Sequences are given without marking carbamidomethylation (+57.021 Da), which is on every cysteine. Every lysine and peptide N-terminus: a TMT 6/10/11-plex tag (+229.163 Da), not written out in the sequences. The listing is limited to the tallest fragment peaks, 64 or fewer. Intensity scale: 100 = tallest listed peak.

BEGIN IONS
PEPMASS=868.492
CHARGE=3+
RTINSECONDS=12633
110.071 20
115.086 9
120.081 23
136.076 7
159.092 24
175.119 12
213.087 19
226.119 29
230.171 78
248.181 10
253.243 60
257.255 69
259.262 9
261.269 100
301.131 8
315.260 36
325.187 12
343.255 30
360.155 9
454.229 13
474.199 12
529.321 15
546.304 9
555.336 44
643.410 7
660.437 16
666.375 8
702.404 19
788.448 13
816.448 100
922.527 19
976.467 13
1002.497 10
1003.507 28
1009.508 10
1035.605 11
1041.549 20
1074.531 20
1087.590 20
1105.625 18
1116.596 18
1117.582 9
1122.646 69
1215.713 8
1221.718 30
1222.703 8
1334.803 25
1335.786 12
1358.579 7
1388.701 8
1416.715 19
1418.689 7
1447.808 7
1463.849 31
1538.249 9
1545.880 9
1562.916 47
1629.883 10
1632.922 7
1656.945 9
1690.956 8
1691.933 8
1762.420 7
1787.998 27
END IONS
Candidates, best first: {"LPDFNPQVELVSLFDQKR": "99%"}
Modifications: only the fixed ones
Molecular formula: C114[13C]8H193N27[15N]2O33
Share of listed intensity explained: 54%
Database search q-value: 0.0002
Ion assignments:
mz,ion
816.448,b5
230.171,tag ion
1122.646,y7
1562.916,y11
555.336,b3
315.260,a1
1463.849,y10
1221.718,y8
343.255,b1
226.119,internal PQ
1334.803,y9
120.081,imm F
1041.549,b7
922.527,y5
213.087,internal PD
702.404,b4
1105.625,y7-NH3
660.437,y3
454.229,internal PQVE
788.448,a5
325.187,internal PQV
175.119,y1
474.199,internal PDFN
1545.880,y11-NH3
360.155,internal PDF
1690.956,y12
643.410,y3-NH3

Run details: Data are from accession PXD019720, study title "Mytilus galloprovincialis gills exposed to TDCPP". organism=Mytilus galloprovincialis. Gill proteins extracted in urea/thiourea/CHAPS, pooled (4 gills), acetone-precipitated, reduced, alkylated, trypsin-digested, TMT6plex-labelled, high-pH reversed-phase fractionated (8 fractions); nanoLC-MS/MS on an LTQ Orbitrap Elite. Sample details: run type: fraction series; material: gills; mixed conditions: control, solvent control (acetone) and TDCPP 10 µg/L at 7 and 28 days; extract: high pH reversed-phase peptide fraction; fraction: fraction 7. Proteins were cut into peptides with trypsin. The mass spectrometer was LTQ Orbitrap Elite.